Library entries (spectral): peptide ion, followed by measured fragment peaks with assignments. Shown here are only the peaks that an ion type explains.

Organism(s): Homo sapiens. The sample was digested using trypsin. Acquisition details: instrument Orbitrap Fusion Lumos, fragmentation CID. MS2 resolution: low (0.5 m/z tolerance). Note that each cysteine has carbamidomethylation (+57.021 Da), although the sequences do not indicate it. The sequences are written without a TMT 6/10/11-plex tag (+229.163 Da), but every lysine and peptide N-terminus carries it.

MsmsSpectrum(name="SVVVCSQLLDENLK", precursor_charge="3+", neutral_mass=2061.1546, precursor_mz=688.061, mz=np.array([1102.6, 989.5, 960.5, 848.4, 847.5, 831.4, 830.5, 732.5, 715.4, 614.4, 608.3, 603.4, 552.1, 515.3, 495.2, 490.4, 489.4, 377.3, 376.3]), abundance=np.array([7, 11, 10, 16, 27, 8, 16, 10, 9, 14, 22, 21, 100, 12, 10, 7, 19, 16, 63]), ann=["b8", "b7", "y6", "y5 M+1", "y5", "y5-NH3 M+1", "y5-NH3", "y4", "y4-NH3", "b4", "b9²⁺", "y3", "b8²⁺", "b3", "b7²⁺", "y2 M+1", "y2", "y1 M+1", "y1"])
Assignment confidence: 99%

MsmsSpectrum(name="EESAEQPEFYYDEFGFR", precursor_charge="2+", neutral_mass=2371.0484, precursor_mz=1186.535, mz=np.array([1884.6, 1726.6, 1717.5, 1597.6, 1470.5, 1469.5, 1439.4, 1243.5, 1129.5, 903.4, 899.3, 775.3, 655.3, 646.2, 575.3]), abundance=np.array([19, 15, 38, 24, 17, 100, 13, 15, 17, 54, 31, 33, 28, 12, 11]), ann=["y15", "y13", "b12", "y12", "y11 M+1", "y11", "b10", "y9", "b8", "b6", "y14²⁺", "b5", "y5", "b4", "b3"])
Assignment confidence: 99%

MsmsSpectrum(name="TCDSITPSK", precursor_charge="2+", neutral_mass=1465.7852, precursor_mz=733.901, mz=np.array([1136.6, 1091.5, 976.5, 907.4, 889.4, 861.6, 806.4, 778.4, 774.5, 725.0, 693.3, 661.4, 606.3, 560.4, 491.3, 376.3, 331.2]), abundance=np.array([13, 6, 8, 41, 10, 91, 26, 10, 9, 33, 17, 40, 100, 73, 5, 14, 6]), ann=["y8", "b8", "y7", "b6", "b6-H2O", "y6", "b5", "a5", "y5", "prec-H2O²⁺", "b4", "y4", "b3", "y3", "b2", "y1", "b1"])
Assignment confidence: 99%